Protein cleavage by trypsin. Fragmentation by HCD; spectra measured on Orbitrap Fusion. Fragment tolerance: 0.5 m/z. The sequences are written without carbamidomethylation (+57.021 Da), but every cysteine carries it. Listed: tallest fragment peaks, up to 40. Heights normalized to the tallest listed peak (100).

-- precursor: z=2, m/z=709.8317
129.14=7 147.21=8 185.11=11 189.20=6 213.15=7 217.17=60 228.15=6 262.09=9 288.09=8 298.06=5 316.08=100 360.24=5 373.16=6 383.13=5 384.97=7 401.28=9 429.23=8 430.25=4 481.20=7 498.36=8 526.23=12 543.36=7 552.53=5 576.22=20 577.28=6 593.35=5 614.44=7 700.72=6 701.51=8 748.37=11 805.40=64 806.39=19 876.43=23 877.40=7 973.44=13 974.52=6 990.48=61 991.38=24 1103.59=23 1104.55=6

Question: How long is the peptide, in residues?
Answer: The peptide has 13 residues.

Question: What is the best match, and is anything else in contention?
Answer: TDVINAGGDWQDK (prob. 99%)

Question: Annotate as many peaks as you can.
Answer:
147.21,y1 +K
262.09,y2 +D
576.22,y4 +WQ
748.37,y6 +GD
805.40,y7 +G
876.43,y8 +A
990.48,y9 +N
1103.59,y10 +I
552.53,y10++
217.17,b2 +TD
316.08,b3 +V
429.23,b4 +I
543.36,b5 +N
614.44,b6 +A
129.14,y1-H2O
373.16,y3-NH3
973.44,y9-NH3
298.06,b3-H2O
526.23,b5-NH3
189.20,a2
288.09,a3
401.28,a4
577.28,y4 M+1
806.39,y7 M+1
877.40,y8 M+1
974.52,y9-NH3 M+1
991.38,y9 M+1
1104.55,y10 M+1

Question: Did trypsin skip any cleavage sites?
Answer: No.

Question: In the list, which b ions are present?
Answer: b2, b3, b4, b5 and b6.

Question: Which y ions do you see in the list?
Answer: y1, y2, y4, y6, y7, y8, y9 and y10.

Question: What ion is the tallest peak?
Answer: The ion at m/z 316.08 is b3, corresponding to the first 3 residues (TDV), charge 1+.